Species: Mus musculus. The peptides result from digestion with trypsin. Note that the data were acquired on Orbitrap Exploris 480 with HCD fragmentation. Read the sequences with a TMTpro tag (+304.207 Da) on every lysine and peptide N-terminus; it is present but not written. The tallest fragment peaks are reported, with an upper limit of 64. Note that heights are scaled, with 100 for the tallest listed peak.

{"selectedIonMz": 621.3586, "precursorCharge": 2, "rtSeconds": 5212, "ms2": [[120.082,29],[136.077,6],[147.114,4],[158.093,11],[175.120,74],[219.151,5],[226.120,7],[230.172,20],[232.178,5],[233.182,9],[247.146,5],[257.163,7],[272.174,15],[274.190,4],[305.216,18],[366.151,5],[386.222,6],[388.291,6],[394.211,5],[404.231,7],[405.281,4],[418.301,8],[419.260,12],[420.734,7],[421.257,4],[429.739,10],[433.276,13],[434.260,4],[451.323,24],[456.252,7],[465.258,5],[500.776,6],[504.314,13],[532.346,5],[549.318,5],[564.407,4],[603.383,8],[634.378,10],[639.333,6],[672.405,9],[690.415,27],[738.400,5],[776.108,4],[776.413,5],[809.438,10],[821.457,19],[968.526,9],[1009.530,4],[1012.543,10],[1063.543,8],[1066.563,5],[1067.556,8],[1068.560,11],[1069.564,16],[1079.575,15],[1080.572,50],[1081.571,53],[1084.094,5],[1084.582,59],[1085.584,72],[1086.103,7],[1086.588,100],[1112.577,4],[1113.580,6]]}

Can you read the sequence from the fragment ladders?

Precursor m/z 621.3586 at 2+ works out to 1240.703 Da neutral mass.

Reading from the C-terminal end, the y series starts at water plus a proton (19.018):
y1 175.120: +156.102 = R
y2 274.190: +99.070 = V
y3 421.257: +147.067 = F
y5 639.333: +218.076 = a gap (could be A + M(+15.99), or M + S, in either order)
y6 738.400: +99.067 = V
y7 809.438: +71.038 = A
Taking the last y ion from MH+ leaves 432.27 = Q with the terminal +304.21

We read the b series from the N-terminus, starting from a proton (1.007):
b1 433.276: +432.269 = Q with the terminal +304.21
b2 504.314: +71.038 = A
b3 603.383: +99.069 = V
b4 690.415: +87.032 = S
b5 821.457: +131.042 = M
b6 968.526: +147.069 = F
Subtracting water and the last b ion from MH+: 255.17 = a gap (could be R + V, in either order)

The match is the peptide QAVSMFVR. Its calculated mass is 1240.692 Da.

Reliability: 99%
Assignments: 175.120 [y1], 120.082 [immonium F], 690.415 [b4], 821.457 [b5], 305.216 [intact tag], 433.276 [b1], 504.314 [b2], 158.093 [y1-NH3], 809.438 [y7], 672.405 [b4-H2O], 968.526 [b6], 603.383 [b3], 404.231 [y3-NH3], 257.163 [y2-NH3], 639.333 [y5], 738.400 [y6], 366.151 [int SMF], 274.190 [y2], 405.281 [a1], 421.257 [y3]